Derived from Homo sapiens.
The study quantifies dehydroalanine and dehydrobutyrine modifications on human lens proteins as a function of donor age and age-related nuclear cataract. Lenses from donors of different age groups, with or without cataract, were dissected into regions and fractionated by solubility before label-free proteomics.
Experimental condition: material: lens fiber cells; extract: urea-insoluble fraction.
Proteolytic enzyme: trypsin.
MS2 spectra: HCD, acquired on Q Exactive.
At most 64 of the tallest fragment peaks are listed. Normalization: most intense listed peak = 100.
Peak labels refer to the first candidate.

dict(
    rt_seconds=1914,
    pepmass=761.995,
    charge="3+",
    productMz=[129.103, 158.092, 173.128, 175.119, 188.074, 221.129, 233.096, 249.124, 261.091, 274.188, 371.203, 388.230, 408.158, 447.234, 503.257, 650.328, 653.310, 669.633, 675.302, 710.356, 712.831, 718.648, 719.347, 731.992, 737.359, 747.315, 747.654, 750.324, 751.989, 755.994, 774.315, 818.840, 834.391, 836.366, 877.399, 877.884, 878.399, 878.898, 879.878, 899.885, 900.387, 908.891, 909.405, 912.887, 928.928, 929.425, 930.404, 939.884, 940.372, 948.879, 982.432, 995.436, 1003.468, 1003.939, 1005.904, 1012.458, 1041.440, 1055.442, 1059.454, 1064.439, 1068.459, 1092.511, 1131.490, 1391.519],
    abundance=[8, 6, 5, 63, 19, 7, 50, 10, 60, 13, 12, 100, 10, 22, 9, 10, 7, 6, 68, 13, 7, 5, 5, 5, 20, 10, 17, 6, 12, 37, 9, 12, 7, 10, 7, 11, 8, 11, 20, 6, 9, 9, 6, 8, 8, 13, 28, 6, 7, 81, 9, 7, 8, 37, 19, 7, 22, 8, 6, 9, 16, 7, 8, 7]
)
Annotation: nothing assigned
Plausible peptides: none found
Precursor neutral mass: 2282.963 Da